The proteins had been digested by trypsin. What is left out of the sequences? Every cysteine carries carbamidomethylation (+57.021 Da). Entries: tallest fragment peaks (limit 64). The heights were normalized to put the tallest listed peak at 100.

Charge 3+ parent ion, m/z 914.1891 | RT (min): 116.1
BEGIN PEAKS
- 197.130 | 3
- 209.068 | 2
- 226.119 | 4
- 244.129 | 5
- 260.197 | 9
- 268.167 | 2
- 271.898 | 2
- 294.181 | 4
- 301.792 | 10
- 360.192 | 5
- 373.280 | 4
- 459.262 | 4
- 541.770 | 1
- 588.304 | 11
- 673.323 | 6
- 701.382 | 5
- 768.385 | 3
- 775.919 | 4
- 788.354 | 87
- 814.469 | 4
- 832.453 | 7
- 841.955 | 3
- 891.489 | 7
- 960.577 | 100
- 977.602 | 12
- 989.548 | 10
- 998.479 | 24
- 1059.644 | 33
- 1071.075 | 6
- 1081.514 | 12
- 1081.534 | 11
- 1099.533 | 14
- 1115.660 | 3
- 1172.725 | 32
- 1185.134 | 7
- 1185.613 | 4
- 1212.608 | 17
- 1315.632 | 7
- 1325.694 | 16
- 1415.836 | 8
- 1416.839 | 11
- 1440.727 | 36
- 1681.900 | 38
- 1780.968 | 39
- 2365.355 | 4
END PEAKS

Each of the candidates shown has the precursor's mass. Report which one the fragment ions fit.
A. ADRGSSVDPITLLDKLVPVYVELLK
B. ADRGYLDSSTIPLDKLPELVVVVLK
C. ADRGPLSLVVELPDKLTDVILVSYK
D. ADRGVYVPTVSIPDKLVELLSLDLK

It is A, ADRGSSVDPITLLDKLVPVYVELLK.

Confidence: almost certain, 99%
Marked peaks: 960.577 is y8; 788.354 is b8; 1780.968 is b17; 1681.900 is b16; 1440.727 is b14; 1059.644 is y9; 1172.725 is y10; 998.479 is b10; 1212.608 is b12; 1325.694 is b13; 1099.533 is b11; 588.304 is int. PVYVE; 1416.839 is y12+i; 1081.534 is b11-H2O; 260.197 is y2; 1415.836 is y12; 832.453 is b16-H2O²⁺; 673.323 is b7; 701.382 is int. PVYVEL; 244.129 is int. DK; 360.192 is int. PVY; 373.280 is y3; 775.919 is b15-H2O²⁺